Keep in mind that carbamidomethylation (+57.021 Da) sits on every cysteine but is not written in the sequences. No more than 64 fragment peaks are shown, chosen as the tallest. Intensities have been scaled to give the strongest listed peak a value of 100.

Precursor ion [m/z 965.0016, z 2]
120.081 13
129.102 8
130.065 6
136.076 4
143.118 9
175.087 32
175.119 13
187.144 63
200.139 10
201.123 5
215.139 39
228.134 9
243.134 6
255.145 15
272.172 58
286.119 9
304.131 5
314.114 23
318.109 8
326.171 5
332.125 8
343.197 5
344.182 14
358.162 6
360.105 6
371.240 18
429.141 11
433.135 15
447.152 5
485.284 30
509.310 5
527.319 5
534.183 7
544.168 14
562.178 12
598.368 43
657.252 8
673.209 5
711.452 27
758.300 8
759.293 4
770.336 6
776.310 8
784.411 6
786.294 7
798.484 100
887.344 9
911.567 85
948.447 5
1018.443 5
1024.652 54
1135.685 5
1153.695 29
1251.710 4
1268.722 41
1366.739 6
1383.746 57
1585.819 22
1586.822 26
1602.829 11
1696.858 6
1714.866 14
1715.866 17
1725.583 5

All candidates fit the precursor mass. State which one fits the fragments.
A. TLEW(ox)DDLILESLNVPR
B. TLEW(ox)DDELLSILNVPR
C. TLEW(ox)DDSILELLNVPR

B (TLEW(ox)DDELLSILNVPR).

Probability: 0.99
Peak identities: 175.119 is y1, 187.144 is a2, 200.139 is int. LN-CO, 201.123 is int. LS, 215.139 is b2, 228.134 is int. LN, 243.134 is int. LE, 255.145 is y2-NH3, 272.172 is y2, 304.131 is int. EW(ox)-CO, 314.114 is int. EW(ox)-H2O, 318.109 is int. W(ox)D, 326.171 is b3-H2O, 332.125 is int. EW(ox), 344.182 is b3, 358.162 is int. DEL, 360.105 is int. DDE, 371.240 is y3, 429.141 is int. EW(ox)D-H2O, 433.135 is int. W(ox)DD, 447.152 is int. EW(ox)D, 485.284 is y4, 562.178 is int. EW(ox)DD, 598.368 is y5, 711.452 is y6, 758.300 is b6-H2O, 759.293 is b6-H2O iso1, 776.310 is b6, 784.411 is y13-H2O++, 798.484 is y7, 887.344 is b7-H2O, 911.567 is y8, 1018.443 is b8, 1024.652 is y9, 1135.685 is y10-H2O, 1153.695 is y10, 1268.722 is y11, 1383.746 is y12, 1585.819 is y13, 1586.822 is y13 iso1, 1696.858 is y14-H2O, 1714.866 is y14, 1715.866 is y14 iso1